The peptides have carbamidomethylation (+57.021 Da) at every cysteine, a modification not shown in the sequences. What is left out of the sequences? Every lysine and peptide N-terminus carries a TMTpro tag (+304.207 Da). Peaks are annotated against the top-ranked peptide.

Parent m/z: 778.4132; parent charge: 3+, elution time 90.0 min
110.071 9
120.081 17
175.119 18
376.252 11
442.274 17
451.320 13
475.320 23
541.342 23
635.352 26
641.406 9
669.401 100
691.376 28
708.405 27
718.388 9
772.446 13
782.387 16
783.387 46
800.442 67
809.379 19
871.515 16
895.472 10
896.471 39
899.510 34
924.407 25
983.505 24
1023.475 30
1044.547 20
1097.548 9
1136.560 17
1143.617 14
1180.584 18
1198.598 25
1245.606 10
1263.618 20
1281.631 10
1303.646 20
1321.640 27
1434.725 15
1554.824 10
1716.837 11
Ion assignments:
* 669.401 = b(3)
* 800.442 = b(4)
* 899.510 = b(5)
* 1023.475 = y(8)
* 1321.640 = y(11)
* 924.407 = y(7)
* 541.342 = b(2)
* 809.379 = y(6)
* 175.119 = y(1)
* 1136.560 = y(9)
* 442.274 = b(1)
* 871.515 = a(5)
* 1434.725 = y(12)
* 772.446 = a(4)
* 641.406 = a(3)
* 110.071 = imm H
First choice: HVQMVLGQLVDENYLDR (99%)
PTMs: only the fixed ones | Formula: C96[13C]7H166N26[15N]2O31S | Monoisotopic mass: 2332.2170 Da | Precursor mass error: +0.3 ppm | Bond coverage: 11 of 16 | Source protein: E3 UFM1-protein ligase 1 (Ufl1, B2GV24) | Protein's organism: Rattus norvegicus | Observed mass: 2332.218 Da | Residues the ladder does not order: G7-Q8, E12-D16

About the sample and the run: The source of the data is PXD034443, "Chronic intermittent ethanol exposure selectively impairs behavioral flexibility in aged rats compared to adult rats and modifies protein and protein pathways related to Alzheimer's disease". Derived from Rattus norvegicus. Peptides were produced with trypsin as the protease. Mass spectrometer used: Q Exactive HF.